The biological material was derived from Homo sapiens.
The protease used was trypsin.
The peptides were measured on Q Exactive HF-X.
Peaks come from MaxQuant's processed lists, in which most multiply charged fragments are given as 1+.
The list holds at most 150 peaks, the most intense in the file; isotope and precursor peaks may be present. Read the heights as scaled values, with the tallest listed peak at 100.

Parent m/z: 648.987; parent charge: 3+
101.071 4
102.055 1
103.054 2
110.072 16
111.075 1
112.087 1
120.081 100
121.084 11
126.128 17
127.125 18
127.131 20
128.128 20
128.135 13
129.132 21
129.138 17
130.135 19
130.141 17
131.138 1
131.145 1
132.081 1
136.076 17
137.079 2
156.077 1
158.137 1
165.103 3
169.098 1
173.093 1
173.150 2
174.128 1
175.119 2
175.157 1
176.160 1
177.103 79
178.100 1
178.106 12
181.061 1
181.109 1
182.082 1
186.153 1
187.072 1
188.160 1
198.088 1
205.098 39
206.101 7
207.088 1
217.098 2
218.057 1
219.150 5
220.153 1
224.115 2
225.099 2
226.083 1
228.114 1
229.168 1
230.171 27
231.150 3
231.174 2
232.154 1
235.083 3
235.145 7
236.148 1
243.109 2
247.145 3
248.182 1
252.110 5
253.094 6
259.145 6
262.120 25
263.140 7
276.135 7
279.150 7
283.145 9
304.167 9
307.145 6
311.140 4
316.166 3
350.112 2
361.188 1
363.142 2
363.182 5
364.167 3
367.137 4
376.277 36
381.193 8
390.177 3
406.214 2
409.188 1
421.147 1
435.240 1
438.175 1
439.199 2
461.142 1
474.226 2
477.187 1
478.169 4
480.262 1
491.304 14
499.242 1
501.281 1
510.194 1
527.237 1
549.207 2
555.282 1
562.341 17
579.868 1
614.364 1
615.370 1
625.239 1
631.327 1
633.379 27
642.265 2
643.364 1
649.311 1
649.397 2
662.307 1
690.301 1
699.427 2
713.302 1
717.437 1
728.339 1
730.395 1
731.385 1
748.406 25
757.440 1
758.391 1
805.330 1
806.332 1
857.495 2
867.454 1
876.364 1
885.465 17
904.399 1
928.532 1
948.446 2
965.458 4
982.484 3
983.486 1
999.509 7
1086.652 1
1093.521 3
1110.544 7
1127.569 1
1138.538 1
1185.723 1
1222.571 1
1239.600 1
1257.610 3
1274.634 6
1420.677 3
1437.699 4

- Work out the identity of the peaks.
  y1 +K[+229.1629]: 376.28
y2 +D: 491.30
y3 +A: 562.34
y4 +A: 633.38
y5 +D: 748.41
y6 +H: 885.47
y7 +N: 999.51
y8 +Q: 1127.57
y9 +F: 1274.63
y10 +Y: 1437.70
b2 +GF: 205.10
b3 +G: 262.12
b4 +F: 409.19
y4-H2O: 615.37
y5-H2O: 730.40
y5-NH3: 731.39
y6-H2O: 867.45
y7-NH3: 982.48
y8-NH3: 1110.54
y8-H2O^2: 555.28
y9-NH3: 1257.61
y10-NH3: 1420.68
a2: 177.10
a4: 381.19
internal DA: 187.07
internal FV-CO: 219.15
internal NH-CO: 224.12
internal HD-CO: 225.10
internal VY-CO: 235.15
internal QN: 243.11
internal FV: 247.15
internal NH: 252.11
internal HD: 253.09
internal VY: 263.14
internal FQ: 276.14
internal YF-CO: 283.15
internal GFV: 304.17
internal YF: 311.14
internal NHD: 367.14
internal FQN: 390.18
internal NHDA: 438.18
internal YFQ: 439.20
internal FQNH: 527.24
Imm-Q: 101.07
Imm-H: 110.07
Imm-F: 120.08
Imm-Y: 136.08
cleaved tag: 230.17
reporter ion: 126.13
reporter ion: 127.13
reporter ion: 127.13
reporter ion: 128.13
reporter ion: 128.14
reporter ion: 129.13
reporter ion: 129.14
reporter ion: 130.14
reporter ion: 130.14
reporter ion: 131.14
reporter ion: 131.15
Imm-H isotope: 111.08
Imm-F isotope: 121.08
Imm-Y isotope: 137.08
a2 isotope: 178.11
b2 isotope: 206.10
internal FV-CO isotope: 220.15
cleaved tag isotope: 231.17
internal VY-CO isotope: 236.15
y7-NH3 isotope: 983.49

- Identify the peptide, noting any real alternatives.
  GFGFVYFQNHDAADK[+229.1629]
Match probability: 0.99
Runners-up: none in contention

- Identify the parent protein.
  Heterogeneous nuclear ribonucleoprotein A0 (HNRNPA0, Q13151), residues 140 to 154.

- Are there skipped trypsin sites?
  No missed sites.

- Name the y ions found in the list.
  y1, y2, y3, y4, y5, y6, y7, y8, y9 and y10.

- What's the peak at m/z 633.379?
  The peak at m/z 633.379 comes from y4, that is, the last 4 residues (AADK), charge 1+.